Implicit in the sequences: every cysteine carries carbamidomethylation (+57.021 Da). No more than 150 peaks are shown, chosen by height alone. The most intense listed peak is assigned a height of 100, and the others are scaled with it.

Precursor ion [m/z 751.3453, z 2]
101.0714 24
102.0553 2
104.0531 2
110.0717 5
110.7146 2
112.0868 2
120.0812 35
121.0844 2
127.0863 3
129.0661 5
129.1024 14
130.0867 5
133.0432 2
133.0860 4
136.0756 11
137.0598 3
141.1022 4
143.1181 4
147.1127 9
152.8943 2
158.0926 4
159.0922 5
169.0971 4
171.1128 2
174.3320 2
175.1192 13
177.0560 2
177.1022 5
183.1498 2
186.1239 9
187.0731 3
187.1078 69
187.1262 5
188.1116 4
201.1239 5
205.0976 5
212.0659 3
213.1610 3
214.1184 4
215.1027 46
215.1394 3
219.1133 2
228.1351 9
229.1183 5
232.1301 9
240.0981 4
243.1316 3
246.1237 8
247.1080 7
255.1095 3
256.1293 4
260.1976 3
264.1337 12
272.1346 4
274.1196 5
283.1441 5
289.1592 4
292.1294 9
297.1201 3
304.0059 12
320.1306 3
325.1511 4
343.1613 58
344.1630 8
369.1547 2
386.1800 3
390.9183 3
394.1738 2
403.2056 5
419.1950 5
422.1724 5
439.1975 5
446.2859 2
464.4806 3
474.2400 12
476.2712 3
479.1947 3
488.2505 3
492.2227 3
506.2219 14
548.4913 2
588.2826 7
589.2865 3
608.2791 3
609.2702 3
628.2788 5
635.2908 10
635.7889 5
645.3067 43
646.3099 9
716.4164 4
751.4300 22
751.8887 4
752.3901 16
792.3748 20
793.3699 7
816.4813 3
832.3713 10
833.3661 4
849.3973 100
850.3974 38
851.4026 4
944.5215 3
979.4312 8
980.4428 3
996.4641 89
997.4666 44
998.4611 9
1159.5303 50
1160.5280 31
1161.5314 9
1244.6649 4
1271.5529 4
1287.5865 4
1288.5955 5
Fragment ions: 101.07 = imm(Q), 112.09 = imm(R-NH3), 120.08 = imm(F), 121.08 = imm(F) iso1, 136.08 = imm(Y), 158.09 = y(1)-NH3, 175.12 = y(1), 177.10 = internal FG-CO, 187.11 = a(2), 188.11 = a(2) iso1, 205.10 = internal FG, 215.10 = b(2), 228.14 = internal VQ, 264.13 = internal QY-CO, 272.13 = y(2)-NH3, 289.16 = y(2), 292.13 = internal QY, 325.15 = b(3)-H2O, 343.16 = b(3), 344.16 = b(3) iso1, 386.18 = y(3)-NH3, 403.21 = y(3), 439.20 = internal QYF, 474.24 = y(4), 506.22 = b(4), 588.28 = y(5), 589.29 = y(5) iso1, 628.28 = y(6)-NH3, 645.31 = y(6), 646.31 = y(6) iso1, 792.37 = y(7), 832.37 = y(8)-NH3, 849.40 = y(8), 850.40 = y(8) iso1, 851.40 = y(8) iso2, 979.43 = y(9)-NH3, 980.44 = y(9)-NH3 iso1, 996.46 = y(9), 997.47 = y(9) iso1, 998.46 = y(9) iso2, 1159.53 = y(10), 1160.53 = y(10) iso1, 1161.53 = y(10) iso2, 1287.59 = y(11), 1288.60 = y(11) iso1
Putative peptide: DVQYFGFGNANNR
Certainty: 0.99
Calculated monoisotopic mass: 1500.6746 Da
Precursor mass error: +1.0 ppm
Bond coverage: 11 of 12
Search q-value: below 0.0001
Protein match: Uncharacterized protein (HCBAA847_2279, A0AAI8QI63)
Location: 68-80
Protein's organism: Helicobacter cinaedi

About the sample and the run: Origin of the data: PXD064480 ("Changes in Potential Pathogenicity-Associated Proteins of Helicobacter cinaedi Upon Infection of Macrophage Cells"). This one is from Helicobacter cinaedi CCUG 18818 = ATCC BAA-847. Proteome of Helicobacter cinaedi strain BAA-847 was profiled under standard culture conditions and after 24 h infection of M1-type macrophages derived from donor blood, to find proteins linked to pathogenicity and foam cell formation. Experimental condition: strain: ATCC BAA-847. The proteins underwent trypsin digestion. Data acquired on Q Exactive HF.